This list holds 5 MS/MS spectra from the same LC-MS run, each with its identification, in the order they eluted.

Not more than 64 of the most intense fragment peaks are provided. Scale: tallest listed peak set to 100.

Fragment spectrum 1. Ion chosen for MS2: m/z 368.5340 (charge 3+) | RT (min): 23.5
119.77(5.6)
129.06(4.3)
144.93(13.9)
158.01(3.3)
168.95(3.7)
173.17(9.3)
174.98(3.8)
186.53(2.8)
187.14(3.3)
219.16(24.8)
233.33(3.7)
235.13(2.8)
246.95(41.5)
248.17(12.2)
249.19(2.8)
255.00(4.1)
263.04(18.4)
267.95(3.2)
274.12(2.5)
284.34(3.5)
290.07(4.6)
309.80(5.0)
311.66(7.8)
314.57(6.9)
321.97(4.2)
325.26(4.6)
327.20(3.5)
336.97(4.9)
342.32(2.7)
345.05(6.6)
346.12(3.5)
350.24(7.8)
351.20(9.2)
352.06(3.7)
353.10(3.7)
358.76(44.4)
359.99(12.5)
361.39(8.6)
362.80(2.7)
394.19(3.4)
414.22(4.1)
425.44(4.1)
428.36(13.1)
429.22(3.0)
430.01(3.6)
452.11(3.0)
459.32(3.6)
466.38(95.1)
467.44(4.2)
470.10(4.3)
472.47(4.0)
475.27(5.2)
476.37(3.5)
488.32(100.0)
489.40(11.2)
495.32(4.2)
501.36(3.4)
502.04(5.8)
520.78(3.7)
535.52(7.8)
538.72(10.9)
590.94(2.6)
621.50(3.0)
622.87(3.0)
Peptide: KYC[+71.0371]HRGLR
Certainty: good
Alternative assignments: none
Annotated peaks: 144.93 -> y2++; 173.17 -> y3++; 466.38 -> b3+; 467.44 -> b3+ iso1; 488.32 -> y7++; 501.36 -> y4+

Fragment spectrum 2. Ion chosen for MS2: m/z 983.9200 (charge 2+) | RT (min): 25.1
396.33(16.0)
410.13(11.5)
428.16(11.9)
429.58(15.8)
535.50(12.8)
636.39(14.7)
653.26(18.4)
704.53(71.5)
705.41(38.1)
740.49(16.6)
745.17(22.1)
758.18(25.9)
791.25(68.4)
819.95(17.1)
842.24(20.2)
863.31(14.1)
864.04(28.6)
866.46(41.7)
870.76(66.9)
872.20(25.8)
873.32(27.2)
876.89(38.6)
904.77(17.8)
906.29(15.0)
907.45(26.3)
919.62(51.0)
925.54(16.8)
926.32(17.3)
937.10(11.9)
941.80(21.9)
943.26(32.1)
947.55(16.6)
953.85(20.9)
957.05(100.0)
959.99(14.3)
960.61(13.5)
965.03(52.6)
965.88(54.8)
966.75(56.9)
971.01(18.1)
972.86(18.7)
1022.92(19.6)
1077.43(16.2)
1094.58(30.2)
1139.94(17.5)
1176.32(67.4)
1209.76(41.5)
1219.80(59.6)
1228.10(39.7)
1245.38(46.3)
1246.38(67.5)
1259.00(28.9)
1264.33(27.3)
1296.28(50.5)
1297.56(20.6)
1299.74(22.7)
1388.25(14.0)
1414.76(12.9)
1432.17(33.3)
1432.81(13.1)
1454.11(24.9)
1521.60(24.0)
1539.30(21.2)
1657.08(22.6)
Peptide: ELGGADGASDSTDSPASC[+71.0371]QK
Certainty: good
Alternative assignments: none
Annotated peaks: 410.13 -> b5-H2O+; 428.16 -> b5+; 653.26 -> b8-H2O+; 704.53 -> y6+; 705.41 -> y6+ iso1; 758.18 -> b9+; 791.25 -> y7+; 873.32 -> b10+; 906.29 -> y8+; 919.62 -> y19++; 1077.43 -> y10-NH3+; 1094.58 -> y10+; 1176.32 -> b13+; 1209.76 -> y11+; 1245.38 -> b14-H2O+; 1296.28 -> y12+; 1521.60 -> y15-H2O+

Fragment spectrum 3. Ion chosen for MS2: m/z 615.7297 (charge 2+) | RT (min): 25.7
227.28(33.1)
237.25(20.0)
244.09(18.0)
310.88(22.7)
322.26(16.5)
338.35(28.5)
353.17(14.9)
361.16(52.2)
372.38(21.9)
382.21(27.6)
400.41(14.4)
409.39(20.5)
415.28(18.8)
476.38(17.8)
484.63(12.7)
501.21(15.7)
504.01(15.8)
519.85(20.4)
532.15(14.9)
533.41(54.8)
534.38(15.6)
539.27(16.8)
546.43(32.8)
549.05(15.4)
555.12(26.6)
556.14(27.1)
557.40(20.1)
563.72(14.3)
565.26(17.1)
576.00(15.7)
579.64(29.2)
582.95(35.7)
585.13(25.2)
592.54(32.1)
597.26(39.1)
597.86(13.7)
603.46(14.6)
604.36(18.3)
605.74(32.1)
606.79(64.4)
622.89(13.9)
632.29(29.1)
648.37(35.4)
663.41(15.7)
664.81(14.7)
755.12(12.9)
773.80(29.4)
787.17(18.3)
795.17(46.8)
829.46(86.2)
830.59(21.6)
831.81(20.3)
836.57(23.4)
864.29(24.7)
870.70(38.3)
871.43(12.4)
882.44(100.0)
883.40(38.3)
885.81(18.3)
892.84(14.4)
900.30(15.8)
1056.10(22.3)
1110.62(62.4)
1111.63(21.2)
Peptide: C[+71.0371]C[+71.0371]SFDGDADR
Certainty: good
Alternative assignments: none
Annotated peaks: 361.16 -> y3+; 476.38 -> y4+; 533.41 -> y5+; 534.38 -> y5+ iso1; 565.26 -> b4-H2O+; 606.79 -> p-H2O++; 648.37 -> y6+; 755.12 -> b6+; 795.17 -> y7+; 882.44 -> y8+; 883.40 -> y8+ iso1

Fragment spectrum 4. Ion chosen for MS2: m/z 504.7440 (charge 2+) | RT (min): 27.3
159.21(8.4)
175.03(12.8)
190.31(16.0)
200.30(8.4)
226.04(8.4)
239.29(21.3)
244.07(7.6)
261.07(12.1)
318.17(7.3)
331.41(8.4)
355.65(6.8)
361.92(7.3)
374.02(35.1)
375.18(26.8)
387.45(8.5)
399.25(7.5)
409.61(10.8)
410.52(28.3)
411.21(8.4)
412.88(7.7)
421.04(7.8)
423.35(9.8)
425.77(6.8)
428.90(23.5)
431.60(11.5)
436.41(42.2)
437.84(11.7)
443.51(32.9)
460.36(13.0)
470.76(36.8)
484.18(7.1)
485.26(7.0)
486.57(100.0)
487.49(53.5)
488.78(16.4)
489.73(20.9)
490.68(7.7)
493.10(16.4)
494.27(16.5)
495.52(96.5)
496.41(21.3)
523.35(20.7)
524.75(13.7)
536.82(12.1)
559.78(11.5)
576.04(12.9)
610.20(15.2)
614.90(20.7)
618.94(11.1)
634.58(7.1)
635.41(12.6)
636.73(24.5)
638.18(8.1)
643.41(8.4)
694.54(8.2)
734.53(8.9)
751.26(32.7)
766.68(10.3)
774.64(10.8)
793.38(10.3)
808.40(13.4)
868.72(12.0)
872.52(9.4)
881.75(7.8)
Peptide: SAVDLSC[+71.0371]SR
Certainty: good
Alternative assignments: none
Annotated peaks: 159.21 -> b2+; 425.77 -> y7++; 436.41 -> y3+; 486.57 -> b5+; 495.52 -> p-H2O++; 523.35 -> y4+; 734.53 -> y6-NH3+; 751.26 -> y6+

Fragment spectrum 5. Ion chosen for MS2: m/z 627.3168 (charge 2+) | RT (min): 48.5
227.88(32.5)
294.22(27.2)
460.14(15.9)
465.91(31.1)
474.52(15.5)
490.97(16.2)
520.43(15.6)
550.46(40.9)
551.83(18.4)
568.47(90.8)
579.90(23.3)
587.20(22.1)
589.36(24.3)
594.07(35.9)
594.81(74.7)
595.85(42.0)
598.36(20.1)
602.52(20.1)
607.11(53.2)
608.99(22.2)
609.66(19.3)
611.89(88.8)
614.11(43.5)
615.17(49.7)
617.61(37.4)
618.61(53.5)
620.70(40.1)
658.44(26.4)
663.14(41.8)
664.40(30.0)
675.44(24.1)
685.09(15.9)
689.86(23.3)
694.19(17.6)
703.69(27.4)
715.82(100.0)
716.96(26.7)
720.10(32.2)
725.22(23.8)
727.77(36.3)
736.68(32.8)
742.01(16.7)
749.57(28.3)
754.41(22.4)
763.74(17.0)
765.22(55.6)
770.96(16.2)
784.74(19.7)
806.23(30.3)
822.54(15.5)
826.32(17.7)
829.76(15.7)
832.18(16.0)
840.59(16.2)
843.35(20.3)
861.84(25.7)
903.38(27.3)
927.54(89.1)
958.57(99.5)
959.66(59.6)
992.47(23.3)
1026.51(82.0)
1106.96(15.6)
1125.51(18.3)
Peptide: NIVSDC[+71.0371]SAFVK
Certainty: good
Alternative assignments: none
Annotated peaks: 618.61 -> p-H2O++; 725.22 -> y6+; 840.59 -> y7+; 843.35 -> b8-H2O+; 927.54 -> y8+; 1026.51 -> y9+

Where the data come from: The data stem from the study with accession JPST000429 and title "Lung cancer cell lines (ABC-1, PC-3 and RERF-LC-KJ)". Organism(s): Homo sapiens. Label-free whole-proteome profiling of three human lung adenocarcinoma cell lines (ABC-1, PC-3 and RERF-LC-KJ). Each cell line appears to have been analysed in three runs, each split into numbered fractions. The sample: strain: RERF-LC-KJ; material: cells; health: lung adenocarcinoma. The protease here was trypsin. Mass spectrometer: LTQ Orbitrap. Fragmentation method: CID. MS2 resolution: low (0.5 m/z tolerance).